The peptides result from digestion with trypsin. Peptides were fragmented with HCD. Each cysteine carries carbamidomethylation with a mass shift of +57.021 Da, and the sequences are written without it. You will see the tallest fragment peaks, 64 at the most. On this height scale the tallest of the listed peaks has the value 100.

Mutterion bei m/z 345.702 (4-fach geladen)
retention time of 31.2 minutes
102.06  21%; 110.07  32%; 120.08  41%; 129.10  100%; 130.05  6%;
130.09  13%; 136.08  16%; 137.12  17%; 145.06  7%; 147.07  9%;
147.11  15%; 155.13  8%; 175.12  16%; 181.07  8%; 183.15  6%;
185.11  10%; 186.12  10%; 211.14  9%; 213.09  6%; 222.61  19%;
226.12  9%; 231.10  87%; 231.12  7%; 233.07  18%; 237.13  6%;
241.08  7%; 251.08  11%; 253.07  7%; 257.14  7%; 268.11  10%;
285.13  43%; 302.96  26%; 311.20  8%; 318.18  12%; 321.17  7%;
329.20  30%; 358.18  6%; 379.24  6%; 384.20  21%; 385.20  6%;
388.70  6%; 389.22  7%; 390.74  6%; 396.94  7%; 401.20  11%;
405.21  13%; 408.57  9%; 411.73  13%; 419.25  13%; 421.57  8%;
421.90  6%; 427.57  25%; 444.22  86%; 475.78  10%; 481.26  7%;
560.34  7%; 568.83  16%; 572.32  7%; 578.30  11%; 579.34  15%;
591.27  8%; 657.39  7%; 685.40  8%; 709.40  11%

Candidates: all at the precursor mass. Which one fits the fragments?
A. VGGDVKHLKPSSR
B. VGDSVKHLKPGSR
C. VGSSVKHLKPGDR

The answer is VGSSVKHLKPGDR, option C.

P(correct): 0.99
Peaks accounted for: 110.07 [immonium H], 129.10 [a2], 175.12 [y1], 222.61 [y4^2+], 226.12 [b3-H2O], 379.24 [int(KHL)], 408.57 [y11^3+], 411.73 [y7^2+], 427.57 [y12^3+], 444.22 [y4], 475.78 [y8^2+], 568.83 [y10^2+], 572.32 [y5], 685.40 [y6]